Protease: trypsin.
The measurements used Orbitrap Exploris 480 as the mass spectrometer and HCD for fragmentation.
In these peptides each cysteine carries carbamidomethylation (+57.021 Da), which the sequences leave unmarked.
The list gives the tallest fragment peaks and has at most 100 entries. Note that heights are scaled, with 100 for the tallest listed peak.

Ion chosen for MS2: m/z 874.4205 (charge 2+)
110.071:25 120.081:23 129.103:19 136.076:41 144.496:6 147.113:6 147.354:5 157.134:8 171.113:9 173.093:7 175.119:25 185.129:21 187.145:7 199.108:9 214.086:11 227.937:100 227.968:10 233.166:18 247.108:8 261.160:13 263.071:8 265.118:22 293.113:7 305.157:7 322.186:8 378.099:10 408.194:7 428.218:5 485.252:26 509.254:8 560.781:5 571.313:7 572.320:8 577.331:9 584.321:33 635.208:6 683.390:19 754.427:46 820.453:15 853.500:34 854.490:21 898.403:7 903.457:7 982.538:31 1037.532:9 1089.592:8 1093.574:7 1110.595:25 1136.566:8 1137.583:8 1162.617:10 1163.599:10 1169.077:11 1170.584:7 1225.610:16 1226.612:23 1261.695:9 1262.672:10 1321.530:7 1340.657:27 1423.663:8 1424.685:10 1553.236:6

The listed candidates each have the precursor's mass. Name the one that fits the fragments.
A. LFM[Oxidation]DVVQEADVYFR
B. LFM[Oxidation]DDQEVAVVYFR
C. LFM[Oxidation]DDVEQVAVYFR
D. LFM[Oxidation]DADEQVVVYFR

Answer B: LFM[Oxidation]DDQEVAVVYFR.

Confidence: 0.99
Interpreted peaks:
120.08 → immonium F
136.08 → immonium Y
171.11 → internal VA
175.12 → y1
233.17 → a2
261.16 → b2
263.07 → internal M[Oxidation]D
322.19 → y2
378.10 → internal M[Oxidation]DD
408.19 → b3
428.22 → internal QEVA
485.25 → y3
584.32 → y4
683.39 → y5
754.43 → y6
853.50 → y7
982.54 → y8
1093.57 → y9-NH3
1110.60 → y9
1340.66 → y11